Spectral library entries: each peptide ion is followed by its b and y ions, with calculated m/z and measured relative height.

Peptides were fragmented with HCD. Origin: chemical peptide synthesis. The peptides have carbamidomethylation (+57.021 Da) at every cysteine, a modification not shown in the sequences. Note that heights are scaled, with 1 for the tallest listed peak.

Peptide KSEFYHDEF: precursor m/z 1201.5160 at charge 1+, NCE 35
x: 166.086, relInt: 0.013, label: y1
x: 216.134, relInt: 0.046, label: b2
x: 345.177, relInt: 0.059, label: b3
x: 492.245, relInt: 0.104, label: b4
x: 547.215, relInt: 1.000, label: y4
x: 655.309, relInt: 0.222, label: b5
x: 710.278, relInt: 0.264, label: y5
x: 792.367, relInt: 0.533, label: b6
x: 857.346, relInt: 0.121, label: y6
x: 907.394, relInt: 0.448, label: b7
x: 986.389, relInt: 0.050, label: y7
x: 1036.437, relInt: 0.192, label: b8
x: 1073.421, relInt: 0.069, label: y8

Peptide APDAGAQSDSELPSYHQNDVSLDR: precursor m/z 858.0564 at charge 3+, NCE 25
x: 169.097, relInt: 0.154, label: b2
x: 175.119, relInt: 0.216, label: y1
x: 284.124, relInt: 0.405, label: b3
x: 355.161, relInt: 0.338, label: b4
x: 412.183, relInt: 0.177, label: b5
x: 483.220, relInt: 0.249, label: b6
x: 490.262, relInt: 0.091, label: y4
x: 542.263, relInt: 0.110, label: y9 2+
x: 589.330, relInt: 0.180, label: y5
x: 611.278, relInt: 0.232, label: b7
x: 715.837, relInt: 0.766, label: y12 2+
x: 772.379, relInt: 0.443, label: y13 2+
x: 813.337, relInt: 0.153, label: b9
x: 813.855, relInt: 0.192, label: b16 2+
x: 880.416, relInt: 0.397, label: y15 2+
x: 937.929, relInt: 0.252, label: y16 2+
x: 946.459, relInt: 0.207, label: y8
x: 981.445, relInt: 0.627, label: y17 2+
x: 992.419, relInt: 0.139, label: b19 2+
x: 1045.475, relInt: 0.460, label: y18 2+
x: 1080.993, relInt: 0.280, label: y19 2+
x: 1109.504, relInt: 1.000, label: y20 2+
x: 1145.023, relInt: 0.182, label: y21 2+
x: 1199.525, relInt: 0.183, label: b23 2+
x: 1202.536, relInt: 0.432, label: y22 2+
x: 1430.666, relInt: 0.279, label: y12

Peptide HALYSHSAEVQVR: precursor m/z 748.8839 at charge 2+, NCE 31
x: 175.119, relInt: 0.162, label: y1
x: 209.103, relInt: 1.000, label: b2
x: 322.187, relInt: 0.322, label: b3
x: 463.246, relInt: 0.071, label: y8 2+
x: 485.251, relInt: 0.141, label: b4
x: 501.314, relInt: 0.110, label: y4
x: 644.836, relInt: 0.223, label: y11 2+
x: 680.354, relInt: 0.133, label: y12 2+
x: 701.394, relInt: 0.111, label: y6
x: 788.426, relInt: 0.420, label: y7
x: 925.485, relInt: 0.317, label: y8
x: 1012.517, relInt: 0.582, label: y9
x: 1175.580, relInt: 0.598, label: y10
x: 1288.664, relInt: 0.522, label: y11
x: 1359.702, relInt: 0.122, label: y12

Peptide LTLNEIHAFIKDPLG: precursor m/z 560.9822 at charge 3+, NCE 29
x: 189.123, relInt: 0.029, label: y2
x: 215.139, relInt: 0.341, label: b2
x: 286.176, relInt: 0.326, label: y3
x: 401.203, relInt: 0.092, label: y4
x: 411.229, relInt: 0.018, label: b7 2+
x: 442.266, relInt: 0.015, label: b4
x: 446.748, relInt: 0.010, label: b8 2+
x: 499.277, relInt: 0.116, label: y9 2+
x: 529.298, relInt: 0.093, label: y5
x: 555.819, relInt: 0.082, label: y10 2+
x: 571.309, relInt: 0.020, label: b5
x: 620.340, relInt: 0.057, label: y11 2+
x: 642.382, relInt: 0.066, label: y6
x: 677.362, relInt: 0.375, label: y12 2+
x: 684.393, relInt: 0.006, label: b6
x: 698.385, relInt: 0.010, label: b12 2+
x: 733.904, relInt: 1.000, label: y13 2+
x: 746.912, relInt: 0.068, label: b13 2+
x: 784.428, relInt: 0.646, label: y14 2+
x: 789.451, relInt: 0.164, label: y7
x: 860.488, relInt: 0.106, label: y8
x: 997.547, relInt: 0.115, label: y9
x: 1039.557, relInt: 0.035, label: b9
x: 1110.631, relInt: 0.018, label: y10
x: 1353.716, relInt: 0.009, label: y12

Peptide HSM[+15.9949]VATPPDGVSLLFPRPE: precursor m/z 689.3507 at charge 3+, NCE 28
x: 148.060, relInt: 0.005, label: y1
x: 225.098, relInt: 0.026, label: b2
x: 245.113, relInt: 0.055, label: y2
x: 249.637, relInt: 0.012, label: y4 2+
x: 322.147, relInt: 0.021, label: b6 2+
x: 323.171, relInt: 0.028, label: y5 2+
x: 370.673, relInt: 0.023, label: b7 2+
x: 372.134, relInt: 0.023, label: b3
x: 401.214, relInt: 0.059, label: y3
x: 419.200, relInt: 0.012, label: b8 2+
x: 471.202, relInt: 0.057, label: b4
x: 498.267, relInt: 0.804, label: y4
x: 505.224, relInt: 0.132, label: b10 2+
x: 542.239, relInt: 0.150, label: b5
x: 554.758, relInt: 0.140, label: b11 2+
x: 598.274, relInt: 0.166, label: b12 2+
x: 643.287, relInt: 0.769, label: b6
x: 645.336, relInt: 1.000, label: y5
x: 654.816, relInt: 0.021, label: b13 2+
x: 663.856, relInt: 0.009, label: y12 2+
x: 711.358, relInt: 0.024, label: b14 2+
x: 712.383, relInt: 0.262, label: y13 2+
x: 740.340, relInt: 0.017, label: b7
x: 758.420, relInt: 0.707, label: y6
x: 784.893, relInt: 0.012, label: b15 2+
x: 871.504, relInt: 0.162, label: y7
x: 952.419, relInt: 0.053, label: b9
x: 958.536, relInt: 0.385, label: y8
x: 1009.441, relInt: 0.221, label: b10
x: 1057.604, relInt: 0.018, label: y9
x: 1108.509, relInt: 0.058, label: b11
x: 1195.541, relInt: 0.047, label: b12
x: 1229.652, relInt: 0.025, label: y11
x: 1308.625, relInt: 0.027, label: b13
x: 1326.705, relInt: 0.040, label: y12

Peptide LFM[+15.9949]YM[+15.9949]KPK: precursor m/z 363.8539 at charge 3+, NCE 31
x: 147.113, relInt: 0.644, label: y1
x: 244.166, relInt: 0.817, label: y2
x: 341.683, relInt: 0.145, label: y5 2+
x: 372.261, relInt: 0.326, label: y3
x: 408.195, relInt: 0.138, label: b3
x: 415.201, relInt: 0.438, label: y6 2+
x: 488.735, relInt: 0.623, label: y7 2+
x: 519.296, relInt: 0.249, label: y4
x: 682.359, relInt: 1.000, label: y5
x: 829.395, relInt: 0.168, label: y6

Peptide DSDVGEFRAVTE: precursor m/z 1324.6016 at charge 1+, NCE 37
x: 148.060, relInt: 0.031, label: y1
x: 203.066, relInt: 0.104, label: b2
x: 249.108, relInt: 0.140, label: y2
x: 318.093, relInt: 0.733, label: b3
x: 417.162, relInt: 0.155, label: b4
x: 419.214, relInt: 0.017, label: y4
x: 474.183, relInt: 0.229, label: b5
x: 575.315, relInt: 0.140, label: y5
x: 603.226, relInt: 0.236, label: b6
x: 722.383, relInt: 0.685, label: y6
x: 750.294, relInt: 0.060, label: b7
x: 851.426, relInt: 0.036, label: y7
x: 906.395, relInt: 0.218, label: b8
x: 908.447, relInt: 0.092, label: y8
x: 977.432, relInt: 0.041, label: b9
x: 1007.516, relInt: 1.000, label: y9
x: 1076.501, relInt: 0.027, label: b10
x: 1122.543, relInt: 0.047, label: y10
x: 1177.548, relInt: 0.052, label: b11
x: 1209.575, relInt: 0.392, label: y11

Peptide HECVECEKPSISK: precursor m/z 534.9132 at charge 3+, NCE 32
x: 147.113, relInt: 0.462, label: y1
x: 234.145, relInt: 0.478, label: y2
x: 267.109, relInt: 0.368, label: b2
x: 427.139, relInt: 0.157, label: b3
x: 434.261, relInt: 0.096, label: y4
x: 474.745, relInt: 0.150, label: y8 2+
x: 526.208, relInt: 0.253, label: b4
x: 531.314, relInt: 1.000, label: y5
x: 628.755, relInt: 0.170, label: b10 2+
x: 655.250, relInt: 0.398, label: b5
x: 659.409, relInt: 0.226, label: y6
x: 668.815, relInt: 0.442, label: y11 2+
x: 685.297, relInt: 0.135, label: b11 2+
x: 728.813, relInt: 0.152, label: b12 2+
x: 733.337, relInt: 0.377, label: y12 2+
x: 788.451, relInt: 0.166, label: y7
x: 815.281, relInt: 0.217, label: b6
x: 944.324, relInt: 0.393, label: b7
x: 948.482, relInt: 0.109, label: y8
x: 1072.419, relInt: 0.100, label: b8
x: 1077.525, relInt: 0.085, label: y9

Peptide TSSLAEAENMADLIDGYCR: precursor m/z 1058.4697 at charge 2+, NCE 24
x: 175.119, relInt: 0.051, label: y1
x: 189.087, relInt: 0.047, label: b2
x: 276.119, relInt: 0.172, label: b3
x: 335.150, relInt: 0.404, label: y2
x: 460.240, relInt: 0.187, label: b5
x: 498.213, relInt: 0.119, label: y3
x: 555.234, relInt: 0.695, label: y4
x: 589.283, relInt: 0.176, label: b6
x: 660.320, relInt: 0.142, label: b7
x: 670.261, relInt: 1.000, label: y5
x: 783.345, relInt: 0.469, label: y6
x: 789.362, relInt: 0.173, label: b8
x: 896.429, relInt: 0.443, label: y7
x: 903.405, relInt: 0.129, label: b9
x: 1011.456, relInt: 0.510, label: y8
x: 1034.446, relInt: 0.287, label: b10
x: 1082.494, relInt: 0.944, label: y9
x: 1105.483, relInt: 0.136, label: b11
x: 1213.534, relInt: 0.476, label: y10
x: 1220.510, relInt: 0.158, label: b12
x: 1327.577, relInt: 0.678, label: y11
x: 1333.594, relInt: 0.096, label: b13
x: 1456.620, relInt: 0.643, label: y12
x: 1527.657, relInt: 0.672, label: y13
x: 1656.699, relInt: 0.433, label: y14
x: 1727.736, relInt: 0.210, label: y15

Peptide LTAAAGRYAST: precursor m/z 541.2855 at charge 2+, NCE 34
x: 120.066, relInt: 0.125, label: y1
x: 207.098, relInt: 0.125, label: y2
x: 215.139, relInt: 0.406, label: b2
x: 286.176, relInt: 0.090, label: b3
x: 321.190, relInt: 0.006, label: b7 2+
x: 357.213, relInt: 0.058, label: b4
x: 363.182, relInt: 0.014, label: y7 2+
x: 398.701, relInt: 0.015, label: y8 2+
x: 402.722, relInt: 0.006, label: b8 2+
x: 428.250, relInt: 0.018, label: b5
x: 434.220, relInt: 0.005, label: y9 2+
x: 438.240, relInt: 0.004, label: b9 2+
x: 441.198, relInt: 0.008, label: y4
x: 597.299, relInt: 0.022, label: y5
x: 641.373, relInt: 0.035, label: b7
x: 654.321, relInt: 0.408, label: y6
x: 725.358, relInt: 0.605, label: y7
x: 796.395, relInt: 0.593, label: y8
x: 804.436, relInt: 0.021, label: b8
x: 867.432, relInt: 1.000, label: y9
x: 875.473, relInt: 0.064, label: b9
x: 962.505, relInt: 0.025, label: b10
x: 968.480, relInt: 0.232, label: y10

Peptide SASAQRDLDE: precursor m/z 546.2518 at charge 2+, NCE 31
x: 148.060, relInt: 0.404, label: y1
x: 159.076, relInt: 0.870, label: b2
x: 246.108, relInt: 0.191, label: b3
x: 263.087, relInt: 0.494, label: y2
x: 317.146, relInt: 0.026, label: b4
x: 358.670, relInt: 0.017, label: b7 2+
x: 376.171, relInt: 0.024, label: y3
x: 388.183, relInt: 0.017, label: y6 2+
x: 415.212, relInt: 0.007, label: b8 2+
x: 423.701, relInt: 0.024, label: y7 2+
x: 445.204, relInt: 0.011, label: b5
x: 467.217, relInt: 0.048, label: y8 2+
x: 472.725, relInt: 0.031, label: b9 2+
x: 491.198, relInt: 0.006, label: y4
x: 502.736, relInt: 0.012, label: y9 2+
x: 601.305, relInt: 0.056, label: b6
x: 647.299, relInt: 0.222, label: y5
x: 716.332, relInt: 0.198, label: b7
x: 775.358, relInt: 0.382, label: y6
x: 829.416, relInt: 0.234, label: b8
x: 846.395, relInt: 0.367, label: y7
x: 933.427, relInt: 1.000, label: y8
x: 944.443, relInt: 0.249, label: b9
x: 1004.464, relInt: 0.030, label: y9